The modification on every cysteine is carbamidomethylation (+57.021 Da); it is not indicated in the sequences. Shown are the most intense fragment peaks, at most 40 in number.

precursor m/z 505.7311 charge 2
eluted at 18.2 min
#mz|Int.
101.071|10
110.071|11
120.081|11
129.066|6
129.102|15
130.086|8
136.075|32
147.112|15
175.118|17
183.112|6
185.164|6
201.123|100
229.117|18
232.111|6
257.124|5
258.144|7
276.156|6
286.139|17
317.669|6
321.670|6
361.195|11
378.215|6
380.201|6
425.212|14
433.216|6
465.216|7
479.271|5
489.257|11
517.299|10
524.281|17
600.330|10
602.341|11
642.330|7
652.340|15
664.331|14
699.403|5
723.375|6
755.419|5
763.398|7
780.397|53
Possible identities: {"M[+15.9949]NM[+15.9949]IQWR": "90%"}
Calculated monoisotopic mass: 1009.4474 Da; Precursor mass error: +0.3 ppm; Matched intensity: 11%; Backbone bonds with an ion: 4 of 6; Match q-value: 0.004; Observed mass: 1009.448 Da; Residues the ladder does not order: M1-M3
Peak identities: y1 (175.12), y2 (361.20), y3 (489.26), y4 (602.34), imm(Q) (101.07)
Likely also present: DLGAQVSYR/2 at m/z 504.76, with b2 (229.12), b3 (286.14), y3 (425.21), y4 (524.28), y5 (652.34), y6 (723.38), y7 (780.40)

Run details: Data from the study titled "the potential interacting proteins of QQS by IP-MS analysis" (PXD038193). The sample comes from Arabidopsis thaliana. The sample: material: anthers; time: flower stage 12-15; genotype: wild type; extract: anti-FLAG immunoprecipitation. Digestion protease: trypsin. The instrument was LTQ, and the fragmentation method was HCD.